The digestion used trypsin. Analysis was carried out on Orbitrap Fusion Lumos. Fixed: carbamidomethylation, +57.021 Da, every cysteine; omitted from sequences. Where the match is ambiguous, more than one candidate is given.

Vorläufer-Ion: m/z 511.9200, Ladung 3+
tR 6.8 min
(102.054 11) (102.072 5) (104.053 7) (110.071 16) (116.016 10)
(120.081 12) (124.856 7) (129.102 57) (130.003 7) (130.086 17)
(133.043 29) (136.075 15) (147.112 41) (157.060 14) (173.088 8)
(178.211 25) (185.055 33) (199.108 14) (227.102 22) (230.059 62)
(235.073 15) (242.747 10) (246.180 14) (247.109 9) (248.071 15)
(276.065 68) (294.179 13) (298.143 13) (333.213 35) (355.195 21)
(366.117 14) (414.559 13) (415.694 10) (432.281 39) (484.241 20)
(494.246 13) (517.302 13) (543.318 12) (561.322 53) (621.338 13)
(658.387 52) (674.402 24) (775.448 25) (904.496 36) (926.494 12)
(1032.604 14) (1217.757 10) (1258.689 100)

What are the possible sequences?
CDPEKETIEVSVK
Conf.: secure

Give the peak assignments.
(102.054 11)[E immonium] (102.072 5)[?] (104.053 7)[?] (110.071 16)[?] (116.016 10)[?]
(120.081 12)[?] (124.856 7)[?] (129.102 57)[y1-H2O] (130.003 7)[?] (130.086 17)[y1-NH3]
(133.043 29)[a1] (136.075 15)[?] (147.112 41)[y1] (157.060 14)[?] (173.088 8)[?]
(178.211 25)[?] (185.055 33)[?] (199.108 14)[int. PE-CO] (227.102 22)[int. PE] (230.059 62)[?]
(235.073 15)[?] (242.747 10)[?] (246.180 14)[y2] (247.109 9)[?] (248.071 15)[a2]
(276.065 68)[b2] (294.179 13)[?] (298.143 13)[?] (333.213 35)[y3] (355.195 21)[int. PEK]
(366.117 14)[?] (414.559 13)[?] (415.694 10)[?] (432.281 39)[y4] (484.241 20)[int. PEKE]
(494.246 13)[?] (517.302 13)[?] (543.318 12)[y5-H2O] (561.322 53)[y5] (621.338 13)[y11-NH3(2+)]
(658.387 52)[?] (674.402 24)[y6] (775.448 25)[y7] (904.496 36)[y8] (926.494 12)[?]
(1032.604 14)[y9] (1217.757 10)[?] (1258.689 100)[y11]

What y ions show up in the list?
y1, y2, y3, y4, y5, y6, y7, y8, y9 and y11.

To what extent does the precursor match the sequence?
Expected m/z 511.9204; deviation -0.7 ppm.

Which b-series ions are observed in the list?
b2.

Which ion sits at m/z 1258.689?
The peak at m/z 1258.689 is assigned to y11, which represents the last 11 residues (PEKETIEVSVK), charge 1+.